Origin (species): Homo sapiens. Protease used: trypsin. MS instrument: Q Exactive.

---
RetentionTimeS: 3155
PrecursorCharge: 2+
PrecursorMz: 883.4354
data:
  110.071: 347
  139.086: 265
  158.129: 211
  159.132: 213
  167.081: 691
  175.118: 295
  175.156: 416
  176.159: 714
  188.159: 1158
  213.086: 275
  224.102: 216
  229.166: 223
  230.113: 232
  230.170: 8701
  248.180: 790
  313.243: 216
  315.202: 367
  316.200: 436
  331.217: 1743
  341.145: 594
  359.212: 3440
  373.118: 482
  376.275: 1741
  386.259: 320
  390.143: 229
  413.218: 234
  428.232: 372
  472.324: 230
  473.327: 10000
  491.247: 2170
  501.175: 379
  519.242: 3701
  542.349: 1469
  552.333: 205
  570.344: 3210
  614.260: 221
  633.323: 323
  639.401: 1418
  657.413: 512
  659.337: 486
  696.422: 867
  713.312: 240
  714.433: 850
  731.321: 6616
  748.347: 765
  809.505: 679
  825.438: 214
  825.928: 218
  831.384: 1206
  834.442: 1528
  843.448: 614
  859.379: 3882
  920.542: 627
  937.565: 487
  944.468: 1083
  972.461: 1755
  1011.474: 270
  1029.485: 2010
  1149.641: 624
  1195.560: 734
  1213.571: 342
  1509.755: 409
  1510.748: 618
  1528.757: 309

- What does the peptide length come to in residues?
  11 residues long.

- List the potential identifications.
  [TMT6plex]-EC[Carbamidomethyl]PDQLGPS[Phospho]PK[TMT6plex] (99%)

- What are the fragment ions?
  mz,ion
213.086,internal PD
230.170,tag ion
331.217,a1+
341.145,internal PDQ
359.212,b1+
373.118,internal C[Carbamidomethyl]PD
376.275,y1+
473.327,y2+
491.247,a2+
501.175,internal C[Carbamidomethyl]PDQ
519.242,b2+
542.349,y3-H3PO4+
639.401,y4-H3PO4+
696.422,y5-H3PO4+
713.312,b4-H2O+
731.321,b4+
809.505,y6-H3PO4+
831.384,a5+
834.442,parent-H3PO4++
859.379,b5+
937.565,y7-H3PO4+
944.468,a6+
972.461,b6+
1011.474,b7-H2O+
1029.485,b7+
1149.641,y9-H3PO4+
1195.560,b9-H3PO4+

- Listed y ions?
  y1 and y2.

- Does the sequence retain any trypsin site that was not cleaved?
  No missed cleavages.

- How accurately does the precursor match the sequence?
  Calc. m/z 883.4334, error +2.2 ppm.